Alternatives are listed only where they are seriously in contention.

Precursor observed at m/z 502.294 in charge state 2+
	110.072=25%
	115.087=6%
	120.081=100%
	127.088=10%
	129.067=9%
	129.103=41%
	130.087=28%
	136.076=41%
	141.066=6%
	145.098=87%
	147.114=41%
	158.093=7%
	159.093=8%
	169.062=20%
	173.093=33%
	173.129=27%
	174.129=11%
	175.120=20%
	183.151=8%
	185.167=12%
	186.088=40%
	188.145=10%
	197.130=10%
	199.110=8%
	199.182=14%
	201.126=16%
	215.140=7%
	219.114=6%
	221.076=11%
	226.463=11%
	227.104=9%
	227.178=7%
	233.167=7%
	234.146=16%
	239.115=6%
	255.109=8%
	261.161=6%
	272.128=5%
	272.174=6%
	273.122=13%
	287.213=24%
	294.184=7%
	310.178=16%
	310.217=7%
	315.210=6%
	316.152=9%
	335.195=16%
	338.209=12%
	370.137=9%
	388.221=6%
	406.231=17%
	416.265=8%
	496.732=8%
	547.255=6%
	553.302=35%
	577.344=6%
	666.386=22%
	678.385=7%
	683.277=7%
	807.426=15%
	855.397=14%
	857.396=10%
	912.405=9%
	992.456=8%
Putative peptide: (-17.03)-QLILFATSK (confident)
Calculated monoisotopic mass: 1002.5750 Da
Intensity explained: 34%
Bonds covered: 6 of 8
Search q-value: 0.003
Observed mass: 1002.573 Da
Order not fixed by the main ion series: Q1-I3
Peak labels:
147.11  y1 +K
234.15  y2 +S
335.20  y3 +T
406.23  y4 +A
553.30  y5 +F
666.39  y6 +L
338.21  b3 +(-17.03)-QLI
129.10  y1-H2O
130.09  y1-NH3
388.22  y4-H2O
197.13  a2
310.22  a3
120.08  F immonium

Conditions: Digest: trypsin. Acquired with HCD fragmentation.